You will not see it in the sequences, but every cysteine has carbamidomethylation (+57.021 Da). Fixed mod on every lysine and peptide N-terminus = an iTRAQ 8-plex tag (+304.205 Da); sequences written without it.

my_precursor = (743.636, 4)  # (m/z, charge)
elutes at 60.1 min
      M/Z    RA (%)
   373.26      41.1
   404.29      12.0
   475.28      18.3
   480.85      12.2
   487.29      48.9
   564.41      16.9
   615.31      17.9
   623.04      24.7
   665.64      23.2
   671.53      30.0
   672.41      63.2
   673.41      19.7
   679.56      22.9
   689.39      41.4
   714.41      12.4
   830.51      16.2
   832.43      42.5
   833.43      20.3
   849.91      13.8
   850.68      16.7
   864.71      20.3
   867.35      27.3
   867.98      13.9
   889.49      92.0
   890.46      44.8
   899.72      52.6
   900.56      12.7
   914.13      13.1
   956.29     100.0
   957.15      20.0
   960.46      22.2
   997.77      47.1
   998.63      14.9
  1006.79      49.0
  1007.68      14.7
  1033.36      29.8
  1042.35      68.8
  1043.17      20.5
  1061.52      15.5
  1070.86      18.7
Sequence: VAPEEVSEVIFGHVLTAGCGQNPTR
Confidence in the match: 0.99
Close rivals: none close
Intensity explained: 76%
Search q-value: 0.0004
Residues whose order the peaks leave open: P3-E5, V6-E8, F11-H13, P23-R25
Identified fragments: 373.26 is y3; 487.29 is y4; 615.31 is y5; 672.41 is y6; 832.43 is y7; 889.49 is y8; 960.46 is y9; 480.85 is y9++; 1061.52 is y10; 864.71 is y16++; 914.13 is y17++; 404.29 is b1; 475.28 is b2; 830.51 is b5; 623.04 is b9++; 679.56 is b10++; 849.91 is b13++; 899.72 is b14++; 956.29 is b15++; 1006.79 is b16++; 1042.35 is b17++; 1070.86 is b18++; 997.77 is b16-H2O++; 673.41 is y6 isotope; 833.43 is y7 isotope; 890.46 is y8 isotope

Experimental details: Organism: Rattus rattus. Sample conditions: material: INS-1E insulinoma cells; strain: INS-1E. Digest: trypsin. For these measurements the instrument was LTQ Orbitrap Velos and fragmentation was done by CID. Fragments were measured at unit resolution, so match them within 0.5 m/z.